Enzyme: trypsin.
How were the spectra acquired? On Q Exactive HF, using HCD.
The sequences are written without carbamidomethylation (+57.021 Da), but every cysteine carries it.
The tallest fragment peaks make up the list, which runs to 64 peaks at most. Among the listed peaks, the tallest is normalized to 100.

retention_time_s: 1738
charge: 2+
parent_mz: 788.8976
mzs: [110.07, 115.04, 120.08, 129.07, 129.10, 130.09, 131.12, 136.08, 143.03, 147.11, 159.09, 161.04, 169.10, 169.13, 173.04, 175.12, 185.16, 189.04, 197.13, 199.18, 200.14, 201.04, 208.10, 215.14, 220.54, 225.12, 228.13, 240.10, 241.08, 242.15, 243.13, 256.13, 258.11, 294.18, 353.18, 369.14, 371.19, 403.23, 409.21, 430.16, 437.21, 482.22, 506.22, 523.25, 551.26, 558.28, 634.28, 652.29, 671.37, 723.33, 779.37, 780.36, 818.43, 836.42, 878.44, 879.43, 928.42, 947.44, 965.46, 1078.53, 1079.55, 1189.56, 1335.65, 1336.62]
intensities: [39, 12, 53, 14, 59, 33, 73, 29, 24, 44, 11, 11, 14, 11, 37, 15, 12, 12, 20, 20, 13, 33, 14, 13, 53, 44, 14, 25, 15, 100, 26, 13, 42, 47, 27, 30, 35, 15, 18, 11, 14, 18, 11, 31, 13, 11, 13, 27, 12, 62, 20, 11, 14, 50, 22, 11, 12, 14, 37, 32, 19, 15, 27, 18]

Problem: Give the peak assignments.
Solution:
147.11: y1 +K
294.18: y2 +F
409.21: y3 +D
523.25: y4 +N
652.29: y5 +E
723.33: y6 +A
836.42: y7 +L
965.46: y8 +E
1078.53: y9 +L
1335.65: y11 +EQ
242.15: b2 +LQ
371.19: b3 +E
129.10: y1-H2O
130.09: y1-NH3
506.22: y4-NH3
634.28: y5-H2O
947.44: y8-H2O
1189.56: y10-NH3
225.12: b2-NH3
353.18: b3-H2O
482.22: b4-NH3
240.10: int(QE-H2O)
258.11: int(QE)
430.16: int(AEND)
120.08: immonium F

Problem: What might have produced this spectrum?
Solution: LQEQLELAENDFK (99%)

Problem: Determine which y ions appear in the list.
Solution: y1, y2, y3, y4, y5, y6, y7, y8, y9 and y11.